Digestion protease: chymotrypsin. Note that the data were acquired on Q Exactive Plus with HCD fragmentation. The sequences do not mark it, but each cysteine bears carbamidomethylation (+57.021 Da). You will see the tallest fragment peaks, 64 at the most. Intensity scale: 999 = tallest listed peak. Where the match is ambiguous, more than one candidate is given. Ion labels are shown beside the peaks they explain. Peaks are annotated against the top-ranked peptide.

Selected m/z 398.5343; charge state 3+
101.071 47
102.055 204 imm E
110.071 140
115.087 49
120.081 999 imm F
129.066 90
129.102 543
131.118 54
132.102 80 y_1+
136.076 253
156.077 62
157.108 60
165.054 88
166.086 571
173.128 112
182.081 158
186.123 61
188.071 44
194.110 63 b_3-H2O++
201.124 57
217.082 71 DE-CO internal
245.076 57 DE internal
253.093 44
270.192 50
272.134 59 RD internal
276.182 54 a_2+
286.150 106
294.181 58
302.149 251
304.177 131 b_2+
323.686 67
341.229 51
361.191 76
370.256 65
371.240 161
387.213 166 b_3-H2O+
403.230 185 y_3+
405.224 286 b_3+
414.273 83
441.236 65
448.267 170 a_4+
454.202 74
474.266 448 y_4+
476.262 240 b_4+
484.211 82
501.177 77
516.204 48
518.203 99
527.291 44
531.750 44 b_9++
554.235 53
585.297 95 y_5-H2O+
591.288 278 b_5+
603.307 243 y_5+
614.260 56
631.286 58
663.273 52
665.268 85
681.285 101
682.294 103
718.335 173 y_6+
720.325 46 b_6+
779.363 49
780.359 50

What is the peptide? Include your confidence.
{"RFTADEARDL": 0.99}